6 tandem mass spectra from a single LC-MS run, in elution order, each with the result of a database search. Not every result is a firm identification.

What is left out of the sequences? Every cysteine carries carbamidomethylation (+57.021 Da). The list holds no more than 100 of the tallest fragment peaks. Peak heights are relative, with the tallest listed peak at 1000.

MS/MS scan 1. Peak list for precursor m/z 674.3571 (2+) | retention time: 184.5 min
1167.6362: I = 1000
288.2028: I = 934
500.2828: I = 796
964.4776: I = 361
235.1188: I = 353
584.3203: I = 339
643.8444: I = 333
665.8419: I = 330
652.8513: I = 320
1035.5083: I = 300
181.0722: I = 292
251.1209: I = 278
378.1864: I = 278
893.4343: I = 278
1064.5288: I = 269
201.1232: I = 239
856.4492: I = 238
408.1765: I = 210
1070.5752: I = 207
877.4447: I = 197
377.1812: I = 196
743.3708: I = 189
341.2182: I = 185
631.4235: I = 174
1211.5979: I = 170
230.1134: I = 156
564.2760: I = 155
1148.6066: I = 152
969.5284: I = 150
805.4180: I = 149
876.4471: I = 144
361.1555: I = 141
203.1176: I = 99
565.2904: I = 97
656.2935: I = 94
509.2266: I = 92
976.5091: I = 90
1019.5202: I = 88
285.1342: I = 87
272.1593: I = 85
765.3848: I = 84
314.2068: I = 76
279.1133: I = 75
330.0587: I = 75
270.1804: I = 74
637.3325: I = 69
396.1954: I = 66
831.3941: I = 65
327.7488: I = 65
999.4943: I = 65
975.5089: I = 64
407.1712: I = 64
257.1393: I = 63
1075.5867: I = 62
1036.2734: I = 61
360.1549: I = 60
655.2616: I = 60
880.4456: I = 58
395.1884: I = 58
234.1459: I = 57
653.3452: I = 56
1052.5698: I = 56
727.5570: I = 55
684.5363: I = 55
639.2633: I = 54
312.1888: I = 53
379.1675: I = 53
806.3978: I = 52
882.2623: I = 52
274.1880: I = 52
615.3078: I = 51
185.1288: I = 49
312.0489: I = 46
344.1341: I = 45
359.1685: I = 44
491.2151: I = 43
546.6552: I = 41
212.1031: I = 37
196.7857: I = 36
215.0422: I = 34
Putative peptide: (+43.01)-HPTLLQDPDLR, probability 99%
Calculated mass: 1346.6943 Da
Mass error: +4.0 ppm
Share of listed intensity explained: 39%
Bonds covered: 8 of 10
Peak assignments: y2 = 288.2028; y4 = 500.2828; y5 = 615.3078; y6 = 743.3708; y7 = 856.4492; y8 = 969.5284; y9 = 1070.5752; y10 = 1167.6362; y10 2+ = 584.3203; b1 = 181.0722; b3 = 379.1675; y9-H2O = 1052.5698; b3-H2O = 361.1555; b7-NH3 = 831.3941; precursor-NH3 2+ = 665.8419; internal PTL = 312.1888

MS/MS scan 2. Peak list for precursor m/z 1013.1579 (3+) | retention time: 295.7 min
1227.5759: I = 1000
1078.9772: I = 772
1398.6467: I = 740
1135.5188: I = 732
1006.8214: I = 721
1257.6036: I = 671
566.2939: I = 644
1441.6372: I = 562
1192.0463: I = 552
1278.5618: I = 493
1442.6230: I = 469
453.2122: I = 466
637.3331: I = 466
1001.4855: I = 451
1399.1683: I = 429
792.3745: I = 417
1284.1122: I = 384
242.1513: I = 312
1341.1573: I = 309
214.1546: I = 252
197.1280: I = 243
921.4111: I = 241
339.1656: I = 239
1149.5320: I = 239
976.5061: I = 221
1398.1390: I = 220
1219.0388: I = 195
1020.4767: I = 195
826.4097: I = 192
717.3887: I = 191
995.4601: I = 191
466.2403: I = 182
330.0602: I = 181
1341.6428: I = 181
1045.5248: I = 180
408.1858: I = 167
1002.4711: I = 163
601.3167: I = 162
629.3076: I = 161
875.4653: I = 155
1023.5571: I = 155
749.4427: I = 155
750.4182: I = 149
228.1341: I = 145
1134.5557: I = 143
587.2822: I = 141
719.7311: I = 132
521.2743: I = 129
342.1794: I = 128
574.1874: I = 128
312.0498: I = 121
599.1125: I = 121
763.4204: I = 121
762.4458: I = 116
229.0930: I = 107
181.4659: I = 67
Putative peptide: QLNNLALLCQNQGKYEEVEYYYQR picked at isotope +1, probability 40% / QLNN(+0.98)LALLCQNQGKYEEVEYYYQR, probability 25% / Q(+0.98)LNNLALLCQNQGKYEEVEYYYQR, probability 15% / QLN(+0.98)NLALLCQNQGKYEEVEYYYQR, probability 10%
Peak assignments for the leading candidate: y3 = 466.2403; y4 = 629.3076; y5 = 792.3745; y6 = 921.4111; y7 = 1020.4767; y8 = 1149.5320; y9 = 1278.5618; y10 = 1441.6372; y16 2+ = 1078.9772; y17 2+ = 1135.5188; y18 2+ = 1192.0463; y19 2+ = 1227.5759; y20 2+ = 1284.1122; y21 2+ = 1341.1573; y22 2+ = 1398.1390; b2 = 242.1513; y7-H2O = 1002.4711; y19-NH3 2+ = 1219.0388; b3-NH3 = 339.1656; b4-NH3 = 453.2122; b5-NH3 = 566.2939; b6-NH3 = 637.3331; b7-H2O = 749.4427; b7-NH3 = 750.4182; a2 = 214.1546; precursor-H2O 3+ = 1006.8214; internal LN = 228.1341; internal NN = 229.0930; internal LNN = 342.1794; y22 2+ isotope = 1398.6467

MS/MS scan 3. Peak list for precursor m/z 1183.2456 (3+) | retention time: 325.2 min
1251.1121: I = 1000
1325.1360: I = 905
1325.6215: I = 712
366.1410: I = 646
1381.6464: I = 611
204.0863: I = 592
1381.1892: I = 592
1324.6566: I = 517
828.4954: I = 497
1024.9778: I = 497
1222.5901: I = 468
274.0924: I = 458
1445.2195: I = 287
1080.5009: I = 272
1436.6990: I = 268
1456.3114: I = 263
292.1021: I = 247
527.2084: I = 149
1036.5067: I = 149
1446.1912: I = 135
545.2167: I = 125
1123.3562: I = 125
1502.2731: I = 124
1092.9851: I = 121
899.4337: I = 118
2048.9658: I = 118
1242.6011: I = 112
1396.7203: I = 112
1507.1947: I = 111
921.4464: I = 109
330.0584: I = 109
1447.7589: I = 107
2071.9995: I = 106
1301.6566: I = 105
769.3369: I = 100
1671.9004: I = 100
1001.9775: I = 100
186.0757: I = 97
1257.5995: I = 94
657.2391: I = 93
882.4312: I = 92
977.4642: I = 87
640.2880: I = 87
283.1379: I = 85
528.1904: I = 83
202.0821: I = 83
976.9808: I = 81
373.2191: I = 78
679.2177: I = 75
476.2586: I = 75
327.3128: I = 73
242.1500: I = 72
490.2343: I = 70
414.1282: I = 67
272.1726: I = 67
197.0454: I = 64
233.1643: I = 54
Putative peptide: LDDNSIQLFGPGIQPHHCDLTNMDGVVTVTPR picked at isotope +1, probability 90%
Calculated mass: 3545.7031 Da
Share of listed intensity explained: 46%
Bonds covered: 11 of 31
Peak assignments: y2 = 272.1726; y3 = 373.2191; y8 = 828.4954; y18 = 2048.9658; y18 2+ = 1024.9778; y22 2+ = 1222.5901; y23 2+ = 1251.1121; y24 2+ = 1324.6566; y25 2+ = 1381.1892; y26 2+ = 1445.2195; b5 = 545.2167; b8 = 899.4337; b12 = 1257.5995; y19-NH3 2+ = 1080.5009; y23-NH3 2+ = 1242.6011; y26-NH3 2+ = 1436.6990; b5-H2O = 527.2084; b5-NH3 = 528.1904; b6-H2O = 640.2880; b7-NH3 = 769.3369; b8-NH3 = 882.4312; internal NS = 202.0821; internal IQ = 242.1500; internal IQPH = 476.2586

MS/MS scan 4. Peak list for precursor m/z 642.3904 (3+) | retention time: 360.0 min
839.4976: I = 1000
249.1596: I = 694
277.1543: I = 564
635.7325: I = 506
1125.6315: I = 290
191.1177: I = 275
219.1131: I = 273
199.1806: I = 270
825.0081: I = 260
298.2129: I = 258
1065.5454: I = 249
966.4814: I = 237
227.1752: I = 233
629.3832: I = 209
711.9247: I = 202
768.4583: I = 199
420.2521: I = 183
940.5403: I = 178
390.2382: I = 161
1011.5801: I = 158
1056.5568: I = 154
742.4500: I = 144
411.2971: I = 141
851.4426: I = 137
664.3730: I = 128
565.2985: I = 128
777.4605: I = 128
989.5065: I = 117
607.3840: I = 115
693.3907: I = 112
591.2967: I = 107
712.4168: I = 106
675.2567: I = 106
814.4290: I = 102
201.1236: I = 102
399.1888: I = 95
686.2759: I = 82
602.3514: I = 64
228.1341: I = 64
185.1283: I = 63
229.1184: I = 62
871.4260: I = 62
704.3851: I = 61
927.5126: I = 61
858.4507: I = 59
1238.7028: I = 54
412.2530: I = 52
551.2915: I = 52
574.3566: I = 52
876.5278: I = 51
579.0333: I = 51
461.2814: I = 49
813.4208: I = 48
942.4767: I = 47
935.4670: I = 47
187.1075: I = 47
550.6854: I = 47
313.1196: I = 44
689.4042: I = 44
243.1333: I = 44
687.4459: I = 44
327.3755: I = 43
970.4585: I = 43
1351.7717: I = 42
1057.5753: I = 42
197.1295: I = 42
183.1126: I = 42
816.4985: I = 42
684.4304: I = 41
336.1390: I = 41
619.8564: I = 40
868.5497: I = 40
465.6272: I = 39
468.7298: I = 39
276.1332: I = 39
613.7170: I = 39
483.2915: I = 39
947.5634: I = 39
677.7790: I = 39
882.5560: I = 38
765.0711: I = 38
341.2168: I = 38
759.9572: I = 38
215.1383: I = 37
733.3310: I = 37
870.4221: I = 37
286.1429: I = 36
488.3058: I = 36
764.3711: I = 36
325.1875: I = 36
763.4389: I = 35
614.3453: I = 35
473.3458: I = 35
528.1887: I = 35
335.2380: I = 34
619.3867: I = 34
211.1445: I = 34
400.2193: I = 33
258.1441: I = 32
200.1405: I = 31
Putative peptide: YLIIALLNATPGPDVVKK, probability 99%
Calculated mass: 1924.1397 Da
Mass error: +5.0 ppm
Share of listed intensity explained: 45%
Bonds covered: 11 of 17
Peak assignments: y4 = 473.3458; y7 = 742.4500; y8 = 839.4976; y8 2+ = 420.2521; y9 = 940.5403; y10 = 1011.5801; y11 = 1125.6315; y12 = 1238.7028; y12 2+ = 619.8564; y13 = 1351.7717; y14 2+ = 711.9247; y15 2+ = 768.4583; y16 2+ = 825.0081; b2 = 277.1543; b3 = 390.2382; b5 = 574.3566; b6 = 687.4459; y15-NH3 2+ = 759.9572; y16-NH3 2+ = 816.4985; a2 = 249.1596; internal IIA = 298.2129; internal LLN = 341.2168; internal LNAT = 400.2193; internal LIIA = 411.2971; internal ALLN = 412.2530; internal PGPDVV = 565.2985

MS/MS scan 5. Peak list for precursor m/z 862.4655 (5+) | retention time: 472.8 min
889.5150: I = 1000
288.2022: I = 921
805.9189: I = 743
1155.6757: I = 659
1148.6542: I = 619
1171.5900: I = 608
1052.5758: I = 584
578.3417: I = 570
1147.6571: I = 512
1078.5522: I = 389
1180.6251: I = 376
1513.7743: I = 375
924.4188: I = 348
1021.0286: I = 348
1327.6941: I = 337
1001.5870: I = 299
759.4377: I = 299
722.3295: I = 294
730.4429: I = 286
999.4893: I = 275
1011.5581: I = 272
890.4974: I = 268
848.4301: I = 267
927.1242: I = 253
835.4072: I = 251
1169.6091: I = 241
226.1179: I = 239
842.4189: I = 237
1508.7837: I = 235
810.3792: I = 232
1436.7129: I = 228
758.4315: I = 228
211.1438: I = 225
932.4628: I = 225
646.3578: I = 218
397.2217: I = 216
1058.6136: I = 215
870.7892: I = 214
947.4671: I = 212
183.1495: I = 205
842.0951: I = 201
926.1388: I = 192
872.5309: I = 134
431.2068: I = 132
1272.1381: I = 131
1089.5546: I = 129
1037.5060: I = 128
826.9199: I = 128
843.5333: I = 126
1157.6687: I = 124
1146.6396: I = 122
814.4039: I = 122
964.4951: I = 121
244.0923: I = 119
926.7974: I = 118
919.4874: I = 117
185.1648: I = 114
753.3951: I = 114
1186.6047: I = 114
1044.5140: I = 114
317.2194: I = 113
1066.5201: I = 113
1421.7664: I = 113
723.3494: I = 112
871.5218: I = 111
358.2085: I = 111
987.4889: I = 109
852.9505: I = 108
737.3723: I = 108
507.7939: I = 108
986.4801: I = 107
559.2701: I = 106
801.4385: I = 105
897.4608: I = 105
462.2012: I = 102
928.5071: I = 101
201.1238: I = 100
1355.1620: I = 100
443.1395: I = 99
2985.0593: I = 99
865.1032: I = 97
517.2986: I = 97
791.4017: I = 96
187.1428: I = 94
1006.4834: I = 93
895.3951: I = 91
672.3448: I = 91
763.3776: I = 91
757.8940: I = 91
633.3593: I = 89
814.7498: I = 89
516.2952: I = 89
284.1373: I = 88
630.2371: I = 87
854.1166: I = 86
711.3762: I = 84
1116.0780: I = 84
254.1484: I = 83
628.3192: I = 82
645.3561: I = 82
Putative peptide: AIFFNRIGGVQQDTILAEGLHFRIPWFQYPIIYDIR picked at isotope +1, probability 40% / AIFFN(+0.98)RIGGVQQDTILAEGLHFRIPWFQYPIIYDIR, probability 10%
Peak assignments for the leading candidate: y2 = 288.2022; y7 = 889.5150; y8 = 1052.5758; y9 = 1180.6251; y10 = 1327.6941; y11 = 1513.7743; y12 2+ = 805.9189; internal IPW = 397.2217; internal PWF = 431.2068; internal PWFQY = 722.3295

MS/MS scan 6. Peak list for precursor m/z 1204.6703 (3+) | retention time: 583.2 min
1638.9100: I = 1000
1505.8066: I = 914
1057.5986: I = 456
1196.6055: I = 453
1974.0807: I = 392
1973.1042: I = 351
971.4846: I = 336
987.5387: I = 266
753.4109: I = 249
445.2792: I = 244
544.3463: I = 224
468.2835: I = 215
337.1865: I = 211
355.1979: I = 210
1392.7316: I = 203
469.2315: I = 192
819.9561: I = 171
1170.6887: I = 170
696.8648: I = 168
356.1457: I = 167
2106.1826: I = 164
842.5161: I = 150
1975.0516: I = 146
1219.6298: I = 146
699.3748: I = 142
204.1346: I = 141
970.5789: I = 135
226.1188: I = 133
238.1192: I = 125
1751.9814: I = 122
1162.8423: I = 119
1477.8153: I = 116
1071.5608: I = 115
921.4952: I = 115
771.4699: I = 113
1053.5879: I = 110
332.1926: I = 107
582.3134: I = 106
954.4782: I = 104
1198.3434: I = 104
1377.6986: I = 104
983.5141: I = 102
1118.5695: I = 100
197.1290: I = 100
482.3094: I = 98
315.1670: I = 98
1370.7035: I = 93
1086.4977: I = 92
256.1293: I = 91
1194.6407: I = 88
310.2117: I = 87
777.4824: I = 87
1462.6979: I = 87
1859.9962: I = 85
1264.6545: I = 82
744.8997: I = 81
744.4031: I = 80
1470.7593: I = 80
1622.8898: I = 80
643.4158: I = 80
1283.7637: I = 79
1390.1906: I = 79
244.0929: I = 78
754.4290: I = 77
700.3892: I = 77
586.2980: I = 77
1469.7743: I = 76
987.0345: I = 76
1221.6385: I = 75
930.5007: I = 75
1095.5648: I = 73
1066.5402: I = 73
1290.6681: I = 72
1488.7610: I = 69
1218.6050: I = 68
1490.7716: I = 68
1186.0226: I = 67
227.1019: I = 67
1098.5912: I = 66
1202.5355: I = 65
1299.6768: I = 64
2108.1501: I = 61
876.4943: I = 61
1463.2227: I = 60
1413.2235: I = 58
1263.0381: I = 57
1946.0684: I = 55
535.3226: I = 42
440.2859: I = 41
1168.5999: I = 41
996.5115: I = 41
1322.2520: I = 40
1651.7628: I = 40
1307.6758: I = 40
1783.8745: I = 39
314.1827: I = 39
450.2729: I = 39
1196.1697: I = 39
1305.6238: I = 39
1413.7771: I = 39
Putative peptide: DRGSGLLGSQPQPVIPASVIPEELISQAQVVLQGK picked at isotope +1, probability 90%
Calculated mass: 3609.9730 Da
Share of listed intensity explained: 70%
Bonds covered: 19 of 34
Peak assignments: y2 = 204.1346; y3 = 332.1926; y4 = 445.2792; y5 = 544.3463; y6 = 643.4158; y7 = 771.4699; y8 = 842.5161; y9 = 970.5789; y10 = 1057.5986; y11 = 1170.6887; y12 = 1283.7637; y15 = 1638.9100; y15 2+ = 819.9561; y16 = 1751.9814; y16 2+ = 876.4943; y20 = 2106.1826; y20 2+ = 1053.5879; b6 = 586.2980; b7 = 699.3748; b10 = 971.4846; b12 = 1196.6055; b14 = 1392.7316; b14 2+ = 696.8648; b15 = 1505.8066; b15 2+ = 753.4109; b19 = 1859.9962; b19 2+ = 930.5007; b20 = 1973.1042; b20 2+ = 987.0345; y3-H2O = 314.1827; y3-NH3 = 315.1670; b10-NH3 = 954.4782; b15-NH3 = 1488.7610; b15-H2O 2+ = 744.4031; b15-NH3 2+ = 744.8997; b19-H2O 2+ = 921.4952; a12 = 1168.5999; a15 = 1477.8153; precursor-H2O 3+ = 1198.3434; internal PV = 197.1290; internal QP = 226.1188; internal PE = 227.1019; internal PAS-H2O = 238.1192; internal PAS = 256.1293; internal PVI = 310.2117; internal PASV = 355.1979; internal PEE = 356.1457; internal QVVL = 440.2859; internal PASVI = 468.2835; internal IPEE = 469.2315; internal PQPVI = 535.3226; internal PEELI = 582.3134; b20 2+ isotope = 987.5387

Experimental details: Sample: Homo sapiens. The sample: material: cell lysate tryptic digest; method: 1D RP UHPLC-MS/MS, 600 min gradient. Protease for the digest: trypsin. Dissociation method: HCD.